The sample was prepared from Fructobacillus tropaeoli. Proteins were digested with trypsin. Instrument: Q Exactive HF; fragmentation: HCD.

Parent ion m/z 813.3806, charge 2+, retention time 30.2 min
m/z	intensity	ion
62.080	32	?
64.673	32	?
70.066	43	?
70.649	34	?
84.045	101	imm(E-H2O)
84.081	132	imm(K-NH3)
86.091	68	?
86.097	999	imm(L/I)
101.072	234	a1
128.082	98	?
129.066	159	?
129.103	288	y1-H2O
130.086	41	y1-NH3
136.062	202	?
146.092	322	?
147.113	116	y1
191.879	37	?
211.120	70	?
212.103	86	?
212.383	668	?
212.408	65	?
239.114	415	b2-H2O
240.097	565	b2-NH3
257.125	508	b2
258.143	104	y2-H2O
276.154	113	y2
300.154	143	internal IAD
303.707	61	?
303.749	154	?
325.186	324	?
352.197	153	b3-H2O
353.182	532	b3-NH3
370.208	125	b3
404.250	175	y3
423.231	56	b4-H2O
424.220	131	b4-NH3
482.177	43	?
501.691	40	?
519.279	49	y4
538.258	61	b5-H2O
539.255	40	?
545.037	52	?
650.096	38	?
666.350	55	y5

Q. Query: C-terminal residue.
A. Lysine [K].

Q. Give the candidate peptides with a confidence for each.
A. QQIADSTSEFDKEK - fairly confident, 90%

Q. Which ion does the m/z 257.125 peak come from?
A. Peak m/z 257.125 -> b2: the first 2 residues (QQ), charge 1+.

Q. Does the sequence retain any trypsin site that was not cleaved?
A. Cleavage did not occur after K12; the total is 1.